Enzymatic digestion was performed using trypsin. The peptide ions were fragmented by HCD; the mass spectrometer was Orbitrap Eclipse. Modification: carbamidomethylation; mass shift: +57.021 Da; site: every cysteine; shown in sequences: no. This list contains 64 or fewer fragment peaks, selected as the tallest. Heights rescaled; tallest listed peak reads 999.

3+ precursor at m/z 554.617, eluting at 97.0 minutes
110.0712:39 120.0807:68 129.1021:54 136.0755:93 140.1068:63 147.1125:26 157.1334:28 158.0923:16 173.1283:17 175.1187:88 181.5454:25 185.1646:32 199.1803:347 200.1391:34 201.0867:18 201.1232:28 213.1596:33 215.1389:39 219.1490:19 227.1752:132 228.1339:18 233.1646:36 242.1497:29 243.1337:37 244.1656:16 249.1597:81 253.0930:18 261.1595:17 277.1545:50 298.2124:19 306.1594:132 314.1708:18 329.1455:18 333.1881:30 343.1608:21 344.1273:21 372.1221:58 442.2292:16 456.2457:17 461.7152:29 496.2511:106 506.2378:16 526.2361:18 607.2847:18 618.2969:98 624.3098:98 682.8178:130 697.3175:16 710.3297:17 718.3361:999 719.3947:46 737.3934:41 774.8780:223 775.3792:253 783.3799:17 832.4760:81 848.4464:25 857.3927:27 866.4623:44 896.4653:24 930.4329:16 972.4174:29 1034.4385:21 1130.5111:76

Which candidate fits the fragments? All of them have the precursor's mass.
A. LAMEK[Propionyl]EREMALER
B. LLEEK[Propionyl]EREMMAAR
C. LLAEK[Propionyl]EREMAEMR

C; LLAEK[Propionyl]EREMAEMR. Matched b and y ions per candidate: 2 for A, 4 for B and 11 for C.

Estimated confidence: 90%
Ions assigned: y1 = 175.1187, y2 = 306.1594, y4 = 506.2378, y7(2+) = 461.7152, y8(2+) = 526.2361, y9(2+) = 618.2969, y10(2+) = 682.8178, y11(2+) = 718.3361, y12(2+) = 774.8780, b2 = 227.1752, b3 = 298.2124, y1-NH3 = 158.0923, y8-NH3 = 1034.4385, a2 = 199.1803, AE internal = 201.0867, EK[Propionyl] internal = 314.1708, y12(2+)+i = 775.3792